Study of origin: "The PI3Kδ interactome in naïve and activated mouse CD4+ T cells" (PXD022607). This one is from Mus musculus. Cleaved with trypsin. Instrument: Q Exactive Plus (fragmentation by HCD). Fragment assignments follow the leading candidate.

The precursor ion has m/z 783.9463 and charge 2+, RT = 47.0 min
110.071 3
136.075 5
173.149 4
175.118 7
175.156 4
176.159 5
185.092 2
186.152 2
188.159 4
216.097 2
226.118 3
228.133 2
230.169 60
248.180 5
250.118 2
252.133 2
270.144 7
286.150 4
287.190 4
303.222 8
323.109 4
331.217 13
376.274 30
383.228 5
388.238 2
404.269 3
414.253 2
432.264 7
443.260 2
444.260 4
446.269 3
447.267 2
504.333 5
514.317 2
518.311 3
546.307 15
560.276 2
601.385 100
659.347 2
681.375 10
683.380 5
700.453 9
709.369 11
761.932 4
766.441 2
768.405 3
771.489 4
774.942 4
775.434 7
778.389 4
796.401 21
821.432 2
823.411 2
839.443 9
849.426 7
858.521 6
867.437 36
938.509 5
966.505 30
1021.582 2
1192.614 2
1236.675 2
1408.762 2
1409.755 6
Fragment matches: y1 = 376.274 | y2 = 504.333 | y3 = 601.385 | y4 = 700.453 | y5 = 771.489 | y6 = 858.521 | y7 = 1021.582 | y9 = 1236.675 | b1 = 331.217 | b2 = 432.264 | b3 = 546.307 | b4 = 709.369 | b5 = 796.401 | b6 = 867.437 | b7 = 966.505 | b2-H2O = 414.253 | b5-H2O = 778.389 | b6-H2O = 849.426 | a1 = 303.222 | a2 = 404.269 | a3 = 518.311 | a4 = 681.375 | a5 = 768.405 | a6 = 839.443 | a7 = 938.509 | prec-H2O^2 = 774.942 | prec-NH3^2 = 775.434 | int(TN) = 216.097 | int(PQ) = 226.118 | imm(Y) = 136.075 | whole tag = 230.169
ID: [+229.1629]-TTNYSAVPQK[+229.1629]
Posterior probability: 99%
Not ruled out: none found
Calculated monoisotopic mass: 1565.8819 Da | Precursor error: -2.5 ppm | Bonds covered: 9 of 9 | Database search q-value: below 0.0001 | Species: Mus musculus | Residues the ladder does not order: none